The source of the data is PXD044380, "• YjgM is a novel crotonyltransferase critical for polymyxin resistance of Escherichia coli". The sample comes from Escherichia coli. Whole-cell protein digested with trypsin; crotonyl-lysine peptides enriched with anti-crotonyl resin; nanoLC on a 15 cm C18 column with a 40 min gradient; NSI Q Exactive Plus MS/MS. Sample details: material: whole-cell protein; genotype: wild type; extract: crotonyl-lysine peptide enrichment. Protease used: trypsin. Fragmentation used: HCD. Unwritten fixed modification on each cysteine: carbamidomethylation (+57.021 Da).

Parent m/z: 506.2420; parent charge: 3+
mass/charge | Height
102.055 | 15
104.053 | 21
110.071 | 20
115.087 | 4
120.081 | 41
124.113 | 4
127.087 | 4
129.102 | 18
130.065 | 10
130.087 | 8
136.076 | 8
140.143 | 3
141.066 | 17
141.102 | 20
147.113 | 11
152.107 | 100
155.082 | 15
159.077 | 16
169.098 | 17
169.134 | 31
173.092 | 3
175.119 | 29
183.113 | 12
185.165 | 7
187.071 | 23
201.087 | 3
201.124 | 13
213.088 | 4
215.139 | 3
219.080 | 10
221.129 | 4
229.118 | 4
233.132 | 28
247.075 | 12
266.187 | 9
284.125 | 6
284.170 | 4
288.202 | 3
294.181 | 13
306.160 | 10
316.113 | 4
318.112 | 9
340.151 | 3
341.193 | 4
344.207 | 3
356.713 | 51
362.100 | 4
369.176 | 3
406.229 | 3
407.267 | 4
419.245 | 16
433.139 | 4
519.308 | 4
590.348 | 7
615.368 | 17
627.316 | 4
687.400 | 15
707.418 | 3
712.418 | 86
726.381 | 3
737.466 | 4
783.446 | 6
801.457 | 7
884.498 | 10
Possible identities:
* ADMDAETAPK[Crotonyl]LMR: 0.99
PTMs: crotonylation on K10 | Error: -1.3 ppm | Intensity explained: 37% | Backbone bonds with an ion: 9 of 12 | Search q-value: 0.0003 | Neutral mass: 1515.704 Da
Peak identities: 102.055 immonium E, 104.053 immonium M, 159.077 a2, 175.119 y1, 187.071 b2, 306.160 y2, 316.113 internal DAE, 318.112 b3, 356.713 y5++, 362.100 internal DMD, 407.267 internal PK[Crotonyl]L, 419.245 y3, 433.139 b4, 615.368 y4, 712.418 y5, 884.498 y7